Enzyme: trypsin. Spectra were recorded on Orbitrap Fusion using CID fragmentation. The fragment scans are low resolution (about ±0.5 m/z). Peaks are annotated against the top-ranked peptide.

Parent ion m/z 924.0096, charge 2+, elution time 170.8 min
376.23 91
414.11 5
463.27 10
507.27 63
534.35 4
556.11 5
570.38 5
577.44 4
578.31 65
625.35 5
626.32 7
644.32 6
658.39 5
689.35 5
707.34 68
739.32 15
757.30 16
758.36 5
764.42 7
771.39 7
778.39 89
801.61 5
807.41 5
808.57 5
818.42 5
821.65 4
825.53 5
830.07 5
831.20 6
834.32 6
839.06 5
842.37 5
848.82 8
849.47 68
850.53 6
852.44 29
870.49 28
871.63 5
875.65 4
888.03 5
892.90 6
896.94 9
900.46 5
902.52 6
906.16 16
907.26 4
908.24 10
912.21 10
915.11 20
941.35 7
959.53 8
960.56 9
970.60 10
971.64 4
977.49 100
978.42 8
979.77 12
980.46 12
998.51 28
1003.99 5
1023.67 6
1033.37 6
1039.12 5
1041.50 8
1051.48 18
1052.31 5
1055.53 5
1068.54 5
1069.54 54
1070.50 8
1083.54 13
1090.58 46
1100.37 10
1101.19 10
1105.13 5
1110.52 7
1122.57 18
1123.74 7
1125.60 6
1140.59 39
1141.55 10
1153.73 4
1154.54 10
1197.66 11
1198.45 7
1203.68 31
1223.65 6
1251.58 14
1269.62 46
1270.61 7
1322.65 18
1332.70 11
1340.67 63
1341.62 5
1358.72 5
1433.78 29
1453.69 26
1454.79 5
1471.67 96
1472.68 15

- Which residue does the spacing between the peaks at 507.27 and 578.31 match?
  Gap: 71.04 | Match: alanine (A) | Residue mass: 71.04

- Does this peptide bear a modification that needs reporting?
  Yes (a TMT 6/10/11-plex tag on K16).

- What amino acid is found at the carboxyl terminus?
  K, that is, lysine.

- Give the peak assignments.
  y7 977.49 | b15 1471.67 | y1 376.23 | y5 778.39 | y6 849.47 | y4 707.34 | y3 578.31 | b14 1340.67 | y2 507.27 | b11 1069.54 | b13 1269.62 | y8 1090.58 | b12 1140.59 | y9 1203.68 | y11 1433.78 | b9-H2O 852.44 | b10 998.51 | b9 870.49 | b15-H2O 1453.69 | p-H2O²⁺ 915.11 | b14-H2O 1322.65 | b12-H2O 1122.57 | b11-H2O 1051.48 | b8 757.30 | b8-H2O 739.32 | b15 13C 1472.68 | b13-H2O 1251.58 | b10-H2O 980.46 | y10 1332.70 | b12 13C 1141.55 | y7-NH3 960.56 | y7 13C 978.42 | b11 13C 1070.50 | y7-H2O 959.53 | b13 13C 1270.61 | b12-H2O 13C 1123.74 | b7-H2O 626.32 | y6 13C 850.53 | b7 644.32 | y4-H2O 689.35 | b14 13C 1341.62 | b11-H2O 13C 1052.31 | b8 13C 758.36 | b5 414.11 | b9 13C 871.63 | y14²⁺ 839.06

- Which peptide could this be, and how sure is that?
  VAGSVTELIQAAEAMK(+229.16) 99%

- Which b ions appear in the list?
  b5, b7, b8, b9, b10, b11, b12, b13, b14 and b15.

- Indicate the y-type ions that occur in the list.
  y1, y2, y3, y4, y5, y6, y7, y8, y9, y10, y11 and y14.

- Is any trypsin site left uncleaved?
  There are none.